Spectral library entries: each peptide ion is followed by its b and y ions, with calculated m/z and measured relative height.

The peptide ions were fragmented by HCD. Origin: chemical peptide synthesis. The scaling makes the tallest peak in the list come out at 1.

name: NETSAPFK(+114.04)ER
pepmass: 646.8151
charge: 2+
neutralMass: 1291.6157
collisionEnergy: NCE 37
data:
  175.119: 0.18  # y1
  244.093: 0.30  # b2
  304.162: 0.05  # y2
  345.140: 0.04  # b3
  395.714: 0.15  # y5^2+
  546.299: 0.05  # y3
  693.368: 0.09  # y4
  790.421: 1.00  # y5
  861.458: 0.27  # y6
  948.490: 0.41  # y7
  1049.537: 0.39  # y8

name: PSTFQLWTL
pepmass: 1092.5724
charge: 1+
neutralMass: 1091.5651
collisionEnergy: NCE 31
data:
  185.092: 0.13  # b2
  286.140: 0.30  # b3
  433.208: 0.27  # b4
  561.267: 1.00  # b5
  674.351: 0.77  # b6
  860.430: 0.22  # b7
  961.478: 0.17  # b8

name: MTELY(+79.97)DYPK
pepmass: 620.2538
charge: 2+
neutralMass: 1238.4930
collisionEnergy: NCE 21
data:
  147.113: 0.23  # y1
  233.095: 0.90  # b2
  244.166: 0.19  # y2
  362.138: 0.38  # b3
  407.229: 0.39  # y3
  504.210: 0.47  # y7^2+
  554.734: 1.00  # y8^2+
  765.286: 0.72  # y5
  878.370: 0.70  # y6
  1007.412: 0.67  # y7
  1108.460: 0.86  # y8

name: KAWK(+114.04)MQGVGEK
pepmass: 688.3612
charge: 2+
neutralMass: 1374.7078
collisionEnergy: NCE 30
data:
  147.113: 0.70  # y1
  200.139: 0.21  # b2
  276.155: 0.11  # y2
  333.177: 0.94  # y3
  386.219: 0.31  # b3
  432.245: 0.17  # y4
  489.267: 0.58  # y5
  588.795: 0.92  # y9^2+
  617.325: 0.30  # y6
  624.314: 0.14  # y10^2+
  628.357: 0.38  # b4
  748.366: 1.00  # y7
  759.397: 0.31  # b5
  887.456: 0.24  # b6
  990.504: 0.77  # y8
  1043.546: 0.62  # b8
  1176.583: 0.73  # y9
  1229.609: 0.37  # b10
  1247.620: 0.73  # y10

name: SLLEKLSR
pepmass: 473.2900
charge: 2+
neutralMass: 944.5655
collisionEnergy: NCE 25
data:
  175.119: 0.04  # y1
  201.123: 0.51  # b2
  252.169: 0.02  # y4^2+
  262.151: 0.10  # y2
  314.207: 0.18  # b3
  316.690: 0.03  # y5^2+
  373.232: 1.00  # y6^2+
  375.235: 0.25  # y3
  429.774: 0.18  # y7^2+
  443.250: 0.08  # b4
  503.330: 0.40  # y4
  571.345: 0.02  # b5
  632.373: 0.69  # y5
  684.429: 0.05  # b6
  745.457: 0.76  # y6
  771.461: 0.02  # b7

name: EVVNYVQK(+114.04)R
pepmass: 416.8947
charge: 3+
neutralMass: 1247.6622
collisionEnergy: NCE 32
data:
  175.119: 0.29  # y1
  229.118: 0.11  # b2
  273.161: 0.02  # y3^2+
  322.696: 0.04  # y4^2+
  328.187: 0.04  # b3
  404.227: 0.06  # y5^2+
  417.257: 0.28  # y2
  442.230: 0.06  # b4
  545.315: 1.00  # y3
  605.293: 0.05  # b5
  644.384: 0.57  # y4
  807.447: 0.27  # y5
  921.490: 0.11  # y6

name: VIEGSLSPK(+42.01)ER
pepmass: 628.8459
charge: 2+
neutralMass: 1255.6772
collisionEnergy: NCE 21
data:
  175.119: 0.03  # y1
  213.160: 0.63  # b2
  304.162: 0.03  # y2
  329.680: 0.01  # y5^2+
  342.202: 0.21  # b3
  399.224: 0.07  # b4
  429.738: 0.01  # y7^2+
  486.256: 0.15  # b5
  522.770: 0.56  # y9^2+
  571.320: 0.70  # y4
  579.312: 0.15  # y10^2+
  599.340: 0.18  # b6
  658.352: 0.87  # y5
  686.372: 0.14  # b7
  771.436: 0.31  # y6
  858.468: 0.17  # y7
  915.489: 0.60  # y8
  1044.532: 1.00  # y9
  1082.573: 0.02  # b10

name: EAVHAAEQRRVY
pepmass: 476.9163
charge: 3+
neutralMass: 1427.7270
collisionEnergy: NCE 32
data:
  182.081: 0.19  # y1
  201.087: 0.18  # b2
  361.209: 0.42  # y5^2+
  425.730: 0.03  # y6^2+
  437.214: 0.02  # b4
  461.249: 0.19  # y7^2+
  496.767: 0.91  # y8^2+
  508.251: 0.02  # b5
  565.297: 1.00  # y9^2+
  579.289: 0.02  # b6
  614.831: 0.34  # y10^2+
  624.334: 0.03  # b11^2+
  650.349: 0.08  # y11^2+
  708.331: 0.01  # b7